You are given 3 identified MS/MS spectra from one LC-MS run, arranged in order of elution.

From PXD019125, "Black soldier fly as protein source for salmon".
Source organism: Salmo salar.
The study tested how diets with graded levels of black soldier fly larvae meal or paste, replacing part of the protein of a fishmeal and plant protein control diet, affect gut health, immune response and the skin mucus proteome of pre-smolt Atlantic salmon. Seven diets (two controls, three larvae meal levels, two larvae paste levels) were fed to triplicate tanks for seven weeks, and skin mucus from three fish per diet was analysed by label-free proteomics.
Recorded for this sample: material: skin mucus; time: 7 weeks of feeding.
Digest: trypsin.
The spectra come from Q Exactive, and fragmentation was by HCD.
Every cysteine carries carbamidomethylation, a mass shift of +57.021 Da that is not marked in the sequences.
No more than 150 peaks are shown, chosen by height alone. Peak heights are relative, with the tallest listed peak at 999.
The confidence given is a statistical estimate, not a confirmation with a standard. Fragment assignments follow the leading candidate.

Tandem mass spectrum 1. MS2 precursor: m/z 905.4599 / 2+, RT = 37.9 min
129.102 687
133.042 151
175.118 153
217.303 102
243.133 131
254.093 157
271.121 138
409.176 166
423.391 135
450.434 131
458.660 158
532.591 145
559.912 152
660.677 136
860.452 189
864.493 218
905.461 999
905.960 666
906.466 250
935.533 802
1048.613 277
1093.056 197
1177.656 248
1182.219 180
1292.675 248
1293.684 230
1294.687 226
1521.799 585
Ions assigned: 175.118 is y1 +R, 864.493 is y8, 935.533 is y9 +A, 1048.613 is y10 +L, 1177.656 is y11 +E, 1292.675 is y12 +D, 1521.799 is y14 +TQ, 271.121 is b2-18, 905.461 is precursor(2+), 243.133 is int(EL), 133.042 is imm C(cam), 905.960 is precursor(2+) 13C, 906.466 is precursor(2+) 13C2, 1293.684 is y12 13C, 1294.687 is y12 13C2
Interpretation: KCTQDELAASAFLTVR
Probability: 0.90
Also possible: -
PTMs: only the fixed ones
Bonds covered: 7 of 15
Order not shown by the fragments: K1-C2, T3-Q4, A9-V15

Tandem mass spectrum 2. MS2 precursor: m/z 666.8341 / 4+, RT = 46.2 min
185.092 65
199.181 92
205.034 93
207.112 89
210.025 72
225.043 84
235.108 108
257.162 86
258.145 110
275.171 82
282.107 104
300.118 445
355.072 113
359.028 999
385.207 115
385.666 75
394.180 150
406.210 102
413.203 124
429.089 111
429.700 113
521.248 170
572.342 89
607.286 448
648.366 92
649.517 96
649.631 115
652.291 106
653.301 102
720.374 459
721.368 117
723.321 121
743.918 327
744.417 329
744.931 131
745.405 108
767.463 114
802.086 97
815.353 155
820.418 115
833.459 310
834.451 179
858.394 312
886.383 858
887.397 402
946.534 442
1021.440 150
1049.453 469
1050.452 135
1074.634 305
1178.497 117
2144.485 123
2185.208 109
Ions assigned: 275.171 is y2 +QK, 406.210 is y3 +M, 607.286 is y5 +SN, 720.374 is y6 +L, 833.459 is y7 +L, 946.534 is y8 +L, 1074.634 is y9 +K, 743.918 is y13(2+), 521.248 is b4, 652.291 is b5 +M, 815.353 is b6 +Y, 886.383 is b7 +A, 1049.453 is b8 +Y, 1178.497 is b9 +E, 257.162 is y2-18, 258.145 is y2-17, 858.394 is a7, 185.092 is int(PS), 207.112 is int(YA-28), 235.108 is int(YA), 282.107 is int(PSD-18), 300.118 is int(PSD), 413.203 is int(PSDI), 744.417 is y13(2+) 13C, 1050.452 is b8 13C
Interpretation: YSNRMYAYEPSDIKLLLSNMQK
Probability: 0.99
Also possible: -
PTMs: none
Bonds covered: 13 of 21
Order not shown by the fragments: Y1-R4, P10-I13, S18-N19, Q21-K22

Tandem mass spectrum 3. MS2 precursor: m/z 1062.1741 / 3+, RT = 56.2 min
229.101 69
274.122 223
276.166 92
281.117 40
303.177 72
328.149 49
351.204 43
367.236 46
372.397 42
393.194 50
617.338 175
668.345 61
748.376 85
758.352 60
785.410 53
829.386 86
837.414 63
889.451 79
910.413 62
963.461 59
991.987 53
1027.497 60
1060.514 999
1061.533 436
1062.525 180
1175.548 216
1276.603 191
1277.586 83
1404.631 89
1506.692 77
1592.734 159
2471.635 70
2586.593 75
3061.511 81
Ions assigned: 303.177 is y2 +QR, 617.338 is y5 +TNV, 748.376 is y6 +M, 963.461 is y8 +SQ, 1060.514 is y9 +P, 1175.548 is y10 +D, 1276.603 is y11 +T, 1404.631 is y12 +Q, 1592.734 is y14 +ST, 274.122 is b3 +AAM, 829.386 is b8-18, 328.149 is int(PET)
Interpretation: AAMFPETVMEGTTILSTQTDPSQMTNVQR
Probability: 0.90
Also possible: -
PTMs: none
Bonds covered: 10 of 28
Order not shown by the fragments: A1-M3, F4-L15, S16-T17, S22-Q23, T25-V27, Q28-R29